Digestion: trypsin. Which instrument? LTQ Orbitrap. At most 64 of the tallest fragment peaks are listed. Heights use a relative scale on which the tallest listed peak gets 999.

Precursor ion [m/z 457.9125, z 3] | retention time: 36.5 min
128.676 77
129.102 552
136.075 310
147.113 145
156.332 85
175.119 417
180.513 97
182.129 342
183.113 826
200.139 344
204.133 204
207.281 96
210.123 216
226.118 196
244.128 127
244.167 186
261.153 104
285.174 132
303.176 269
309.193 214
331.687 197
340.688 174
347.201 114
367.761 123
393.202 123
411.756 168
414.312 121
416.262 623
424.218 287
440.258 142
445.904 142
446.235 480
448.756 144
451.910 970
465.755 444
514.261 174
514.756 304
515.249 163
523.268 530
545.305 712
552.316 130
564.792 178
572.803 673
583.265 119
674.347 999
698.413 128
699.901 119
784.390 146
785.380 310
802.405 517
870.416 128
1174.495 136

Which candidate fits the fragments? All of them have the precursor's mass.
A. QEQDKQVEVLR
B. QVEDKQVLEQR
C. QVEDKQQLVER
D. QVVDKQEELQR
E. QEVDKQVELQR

D.

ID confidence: almost certain
Marked peaks: 175.119: y1, 200.139: a2, 210.123: b2-H2O, 244.128: int DK, 303.176: y2, 309.193: b3-H2O, 340.688: b6-H2O²⁺, 416.262: y3, 424.218: b4-H2O, 451.910: p-H2O³⁺, 465.755: y7²⁺, 514.261: y8-H2O²⁺, 514.756: y8-NH3²⁺, 515.249: int KQEE, 523.268: y8²⁺, 545.305: y4, 552.316: b5-H2O, 572.803: y9²⁺, 674.347: y5, 784.390: y6-H2O, 785.380: y6-NH3, 802.405: y6